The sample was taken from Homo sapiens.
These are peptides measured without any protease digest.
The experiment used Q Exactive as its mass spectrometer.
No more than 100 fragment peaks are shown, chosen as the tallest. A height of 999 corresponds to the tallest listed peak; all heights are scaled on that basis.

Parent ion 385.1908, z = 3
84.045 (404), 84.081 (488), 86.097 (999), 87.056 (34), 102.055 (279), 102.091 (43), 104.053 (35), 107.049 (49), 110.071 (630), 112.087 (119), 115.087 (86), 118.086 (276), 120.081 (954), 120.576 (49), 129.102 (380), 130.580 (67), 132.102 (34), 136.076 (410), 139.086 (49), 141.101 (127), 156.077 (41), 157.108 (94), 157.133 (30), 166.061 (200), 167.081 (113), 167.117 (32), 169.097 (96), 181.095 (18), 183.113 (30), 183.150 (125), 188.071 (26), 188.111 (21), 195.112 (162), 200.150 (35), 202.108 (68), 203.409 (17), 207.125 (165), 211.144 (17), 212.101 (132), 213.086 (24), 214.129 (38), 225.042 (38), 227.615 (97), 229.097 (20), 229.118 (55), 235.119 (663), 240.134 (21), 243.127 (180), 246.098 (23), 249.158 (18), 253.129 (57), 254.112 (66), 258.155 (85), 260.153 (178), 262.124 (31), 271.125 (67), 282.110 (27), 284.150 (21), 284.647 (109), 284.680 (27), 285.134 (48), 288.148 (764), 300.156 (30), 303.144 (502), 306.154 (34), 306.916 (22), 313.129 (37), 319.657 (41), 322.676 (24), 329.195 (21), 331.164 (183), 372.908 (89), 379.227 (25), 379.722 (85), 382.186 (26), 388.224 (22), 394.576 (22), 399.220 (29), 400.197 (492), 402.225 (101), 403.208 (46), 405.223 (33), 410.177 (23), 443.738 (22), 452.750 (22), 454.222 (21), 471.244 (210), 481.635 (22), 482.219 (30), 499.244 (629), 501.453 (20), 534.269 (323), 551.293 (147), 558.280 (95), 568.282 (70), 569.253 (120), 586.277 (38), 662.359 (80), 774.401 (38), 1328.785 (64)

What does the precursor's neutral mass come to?
1152.551 Da = 3 × (m/z − 1.00728).

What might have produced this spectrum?
RMPNSPAPHF
Probability: 0.99

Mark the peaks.
F immonium = 120.081, b2 = 288.148, H immonium = 110.071, b4 = 499.244, y2 = 303.144, y3 = 400.197, a2 = 260.153, b5-17 = 569.253, R-17 immonium = 112.087, y5^2 = 284.647, a5 = 558.280, y5 = 568.282, b2-17 = 271.125, y2-18 = 285.134, int PAPH = 403.208, b5 = 586.277, M immonium = 104.053, int APH = 306.154, N immonium = 87.056, b4-17 = 482.219, y3-18 = 382.186

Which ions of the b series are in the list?
b2, b4 and b5.

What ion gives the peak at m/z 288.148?
mz=288.148; ion=b2; description=the first 2 residues (RM), charge 1+

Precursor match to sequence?
The calculated m/z comes out at 385.1906, for an error of +0.6 ppm.

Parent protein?
Beta/gamma crystallin domain-containing protein 1 (CRYBG1, Q9Y4K1), residues 1129 to 1138.